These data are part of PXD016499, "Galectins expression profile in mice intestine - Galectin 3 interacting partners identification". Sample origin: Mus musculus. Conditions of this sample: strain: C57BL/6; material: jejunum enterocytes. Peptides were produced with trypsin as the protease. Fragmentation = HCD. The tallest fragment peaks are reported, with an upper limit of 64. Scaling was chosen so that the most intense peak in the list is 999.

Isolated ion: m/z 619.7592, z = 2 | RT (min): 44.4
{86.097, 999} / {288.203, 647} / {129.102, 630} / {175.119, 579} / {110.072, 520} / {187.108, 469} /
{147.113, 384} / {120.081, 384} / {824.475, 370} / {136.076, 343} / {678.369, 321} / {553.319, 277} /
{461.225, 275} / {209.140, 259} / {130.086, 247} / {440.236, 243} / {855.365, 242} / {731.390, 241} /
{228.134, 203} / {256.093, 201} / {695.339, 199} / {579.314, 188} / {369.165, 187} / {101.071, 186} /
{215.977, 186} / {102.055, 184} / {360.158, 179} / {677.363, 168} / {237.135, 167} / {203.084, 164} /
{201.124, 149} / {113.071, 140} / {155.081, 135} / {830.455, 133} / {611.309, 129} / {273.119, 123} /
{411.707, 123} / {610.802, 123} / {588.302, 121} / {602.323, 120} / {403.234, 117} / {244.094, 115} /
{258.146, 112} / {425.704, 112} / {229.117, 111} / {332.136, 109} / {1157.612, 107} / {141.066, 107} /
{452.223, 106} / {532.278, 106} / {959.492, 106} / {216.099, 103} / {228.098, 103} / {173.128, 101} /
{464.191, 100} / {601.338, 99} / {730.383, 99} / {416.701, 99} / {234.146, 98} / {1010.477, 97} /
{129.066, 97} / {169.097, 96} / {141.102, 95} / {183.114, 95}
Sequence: (+26)-NDQC(cam)YEDIR (85%)
Calculated monoisotopic mass: 1237.5034 Da | Error: +0.4 ppm | Matched intensity: 31% | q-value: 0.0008 | Source protein: Coronin-1B (Coro1b, Q9WUM3) | Protein positions: 22-30 | Protein's organism: Mus musculus
Peak identities: 175.119: y1 +R, 288.203: y2 +I, 403.234: y3 +D, 532.278: y4 +E, 695.339: y5 +Y, 855.365: y6 +C(cam), 141.066: b1 +(+26)-N, 256.093: b2 +D, 113.071: a1, 228.098: a2, 86.097: immonium L/I, 101.071: immonium Q, 102.055: immonium E, 136.076: immonium Y